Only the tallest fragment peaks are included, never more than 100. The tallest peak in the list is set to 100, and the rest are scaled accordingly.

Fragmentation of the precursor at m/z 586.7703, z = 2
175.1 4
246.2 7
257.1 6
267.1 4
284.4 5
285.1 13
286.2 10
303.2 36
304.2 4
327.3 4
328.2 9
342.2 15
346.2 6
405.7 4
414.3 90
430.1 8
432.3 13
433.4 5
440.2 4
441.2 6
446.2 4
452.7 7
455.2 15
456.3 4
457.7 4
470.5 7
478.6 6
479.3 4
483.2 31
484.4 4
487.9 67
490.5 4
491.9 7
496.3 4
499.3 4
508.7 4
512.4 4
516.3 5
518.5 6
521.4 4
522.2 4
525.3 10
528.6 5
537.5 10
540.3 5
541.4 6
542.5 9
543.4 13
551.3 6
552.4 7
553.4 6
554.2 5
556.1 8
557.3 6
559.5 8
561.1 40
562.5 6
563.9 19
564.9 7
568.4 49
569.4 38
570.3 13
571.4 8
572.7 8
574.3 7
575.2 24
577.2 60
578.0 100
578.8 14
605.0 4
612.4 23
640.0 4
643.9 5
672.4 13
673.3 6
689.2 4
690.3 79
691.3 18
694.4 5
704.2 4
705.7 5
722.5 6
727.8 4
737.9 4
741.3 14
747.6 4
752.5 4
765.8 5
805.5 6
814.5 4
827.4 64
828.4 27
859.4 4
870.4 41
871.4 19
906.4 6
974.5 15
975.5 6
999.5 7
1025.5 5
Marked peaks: y1+ +R at 175.1, y2+ +Q at 303.2, y3+ +E at 432.3, y4+ +E at 561.1, y5+ +E at 690.3, y6+ +H at 827.4, y6++ at 414.3, y7+ +F at 974.5, y7++ at 487.9, y8++ +V at 537.5, b3+ +(fo)-AVF at 346.2, b4+ +H at 483.2, b5+ +E at 612.4, b6+ +E at 741.3, b7+ +E at 870.4, y2-H2O+ at 285.1, y4-H2O+ at 543.4, b3-H2O+ at 328.2, a4+ at 455.2, prec-H2O++ at 578.0, y3+ isotope at 433.4, b4+ isotope at 484.4, y5+ isotope at 691.3, y6+ isotope at 828.4, b7+ isotope at 871.4, y7+ isotope at 975.5
Candidates, best first:
1. (fo)-AVFHEEEQR: 0.85
2. something else: 0.15
Mods: formylation on the N-terminus
Molecular formula: C50H73N15O18
Theoretical neutral mass: 1171.5258 Da
Matched intensity: 56%
Precursor neutral mass: 1171.526 Da
Residues the ladder does not order: none

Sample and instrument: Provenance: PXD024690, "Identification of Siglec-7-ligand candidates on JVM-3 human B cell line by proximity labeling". Species of origin: Homo sapiens. Experimental condition: strain: JVM-3; material: cells; treatment: Siglec-7-Fc bait; extract: streptavidin pull-down of proximity-biotinylated proteins. The proteins underwent trypsin digestion. The spectra come from LTQ Orbitrap Elite, and fragmentation was by CID. Fragment m/z values are accurate only to about 0.5.